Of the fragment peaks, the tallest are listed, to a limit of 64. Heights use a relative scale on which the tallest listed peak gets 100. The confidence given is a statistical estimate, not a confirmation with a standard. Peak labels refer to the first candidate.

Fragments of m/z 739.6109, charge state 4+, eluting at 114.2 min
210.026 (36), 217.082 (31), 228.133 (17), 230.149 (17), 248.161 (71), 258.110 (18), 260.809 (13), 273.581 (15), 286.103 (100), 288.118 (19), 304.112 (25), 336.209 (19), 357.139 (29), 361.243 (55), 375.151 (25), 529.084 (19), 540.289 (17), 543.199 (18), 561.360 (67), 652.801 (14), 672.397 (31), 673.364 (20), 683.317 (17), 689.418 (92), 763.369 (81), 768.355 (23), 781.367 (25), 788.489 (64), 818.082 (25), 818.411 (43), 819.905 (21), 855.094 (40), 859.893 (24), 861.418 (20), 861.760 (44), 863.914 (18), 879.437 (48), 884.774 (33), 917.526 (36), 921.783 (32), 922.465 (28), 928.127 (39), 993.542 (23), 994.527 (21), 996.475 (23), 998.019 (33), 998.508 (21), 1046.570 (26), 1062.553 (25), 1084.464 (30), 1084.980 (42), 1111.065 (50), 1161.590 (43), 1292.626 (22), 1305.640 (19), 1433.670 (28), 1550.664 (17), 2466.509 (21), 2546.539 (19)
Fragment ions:
248.161 y(2) +TK
361.243 y(3) +L
561.360 y(5) +SI
689.418 y(6) +Q
788.489 y(7) +V
917.526 y(8) +E
1046.570 y(9) +E
1161.590 y(10) +D
217.082 b(2) +SE
288.118 b(3) +A
1084.464 b(20)++
230.149 y(2)-H2O
672.397 y(6)-NH3
336.209 y(6)-H2O++
818.411 y(14)-H2O++
Suggested sequence: SEAAESGSPETKKPTFM[Oxidation]DEEVQSILTK
How sure: low
Other candidates: SEAAESGSP[Oxidation]ETKKPTFMDEEVQSILTK - very low
Localization is not certain.
Protein: Small ribosomal subunit protein mS22 (MRPS22, P82650)
Species: Homo sapiens
Precursor neutral mass: 2954.414 Da

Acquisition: Species in the dataset: Homo sapiens and Mus musculus. The enzyme used for digestion was trypsin. The instrument was Q Exactive.